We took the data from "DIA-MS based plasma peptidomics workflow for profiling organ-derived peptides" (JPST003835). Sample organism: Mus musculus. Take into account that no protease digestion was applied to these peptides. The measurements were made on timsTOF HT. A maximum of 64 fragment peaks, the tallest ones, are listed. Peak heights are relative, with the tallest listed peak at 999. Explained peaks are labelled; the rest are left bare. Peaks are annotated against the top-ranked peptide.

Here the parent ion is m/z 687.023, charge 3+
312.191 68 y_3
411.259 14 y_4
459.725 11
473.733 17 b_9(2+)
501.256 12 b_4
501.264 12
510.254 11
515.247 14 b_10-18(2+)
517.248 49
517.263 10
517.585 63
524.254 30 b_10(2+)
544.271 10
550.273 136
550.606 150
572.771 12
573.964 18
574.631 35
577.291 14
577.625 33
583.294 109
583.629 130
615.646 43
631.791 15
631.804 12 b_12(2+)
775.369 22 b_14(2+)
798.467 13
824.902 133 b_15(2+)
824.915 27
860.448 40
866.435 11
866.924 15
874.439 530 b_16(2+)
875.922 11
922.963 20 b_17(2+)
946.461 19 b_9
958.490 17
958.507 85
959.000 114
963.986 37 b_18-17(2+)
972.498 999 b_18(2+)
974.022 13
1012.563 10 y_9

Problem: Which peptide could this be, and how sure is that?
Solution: TGWRPGSGFTNTMRVVPVP
ID confidence: confident